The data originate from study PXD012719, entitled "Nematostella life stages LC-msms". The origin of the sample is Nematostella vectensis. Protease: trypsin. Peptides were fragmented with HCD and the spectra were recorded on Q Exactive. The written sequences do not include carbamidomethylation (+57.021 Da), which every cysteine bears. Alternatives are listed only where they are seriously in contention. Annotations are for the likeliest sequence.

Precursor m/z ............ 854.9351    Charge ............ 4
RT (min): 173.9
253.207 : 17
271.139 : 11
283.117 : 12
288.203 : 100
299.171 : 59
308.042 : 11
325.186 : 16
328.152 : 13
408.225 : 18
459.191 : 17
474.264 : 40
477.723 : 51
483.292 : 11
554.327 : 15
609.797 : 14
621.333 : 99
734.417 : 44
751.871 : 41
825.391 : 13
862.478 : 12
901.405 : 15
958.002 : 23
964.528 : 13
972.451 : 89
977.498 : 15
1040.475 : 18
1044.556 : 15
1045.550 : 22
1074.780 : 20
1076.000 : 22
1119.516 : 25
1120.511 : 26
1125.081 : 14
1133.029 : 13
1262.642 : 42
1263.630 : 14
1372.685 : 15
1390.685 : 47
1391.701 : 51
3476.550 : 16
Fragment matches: y2 = 288.203, y5 = 621.333, b9 = 972.451, y12 = 1390.685, y6 = 734.417, y11 = 1262.642, y4 = 474.264, b10 M+1 = 1120.511, b10 = 1119.516, y17++ = 958.002, b4 = 459.191, internal NLP = 325.186, y12-H2O = 1372.685, y8 = 977.498, b8 = 901.405, internal PTE = 328.152, y7 = 862.478, internal VGN = 271.139
Suggested sequence: MPTEPPFTAFVGNLPINTVQGDLDQIFADLR
Estimated confidence: 0.90
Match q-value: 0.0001; Source protein: Eukaryotic translation initiation factor 4H (NEMVEDRAFT_v1g58243, A7S9E2); Neutral mass: 3415.711 Da; Residues the ladder does not order: M1-E4, P5-T8, V11-L14, P15-V19, G21-L23, A28-D29, L30-R31